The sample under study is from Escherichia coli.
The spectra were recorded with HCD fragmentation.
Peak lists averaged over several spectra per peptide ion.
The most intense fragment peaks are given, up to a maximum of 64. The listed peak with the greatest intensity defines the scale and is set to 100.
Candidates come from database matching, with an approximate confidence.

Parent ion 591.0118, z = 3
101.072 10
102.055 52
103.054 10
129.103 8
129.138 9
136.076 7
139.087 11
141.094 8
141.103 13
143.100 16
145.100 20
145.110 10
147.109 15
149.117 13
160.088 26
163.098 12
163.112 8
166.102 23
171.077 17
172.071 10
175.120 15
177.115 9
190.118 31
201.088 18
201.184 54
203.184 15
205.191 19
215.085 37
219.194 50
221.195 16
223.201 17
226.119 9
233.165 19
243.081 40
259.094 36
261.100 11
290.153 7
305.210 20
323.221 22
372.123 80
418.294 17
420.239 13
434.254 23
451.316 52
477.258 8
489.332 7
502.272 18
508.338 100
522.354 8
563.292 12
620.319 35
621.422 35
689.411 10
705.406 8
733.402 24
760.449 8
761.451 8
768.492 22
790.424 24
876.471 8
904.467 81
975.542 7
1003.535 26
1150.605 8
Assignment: [+304.2054]-EEGLGNVFIGK[+304.2054]
Certainty: 0.99
Modified residues: an iTRAQ 8-plex tag on the N-terminus and an iTRAQ 8-plex tag on K11 | Explained intensity: 39% | Bond coverage: 10 of 10 | Protein match: Adenosylcobinamide-GDP ribazoletransferase (cobS, P36561) | Residues: 165-175 | Protein's organism: Escherichia coli | Stretches of unproven order: none
Ions assigned:
mz,ion
102.055,imm E
305.210,cleaved tag
434.254,b(1)
451.316,y(1)
508.338,y(2)
563.292,b(2)
620.319,b(3)
621.422,y(3)
705.406,a(4)
733.402,b(4)
768.492,y(4)
790.424,b(5)
876.471,a(6)
904.467,b(6)
975.542,a(7)
1003.535,b(7)
1150.605,b(8)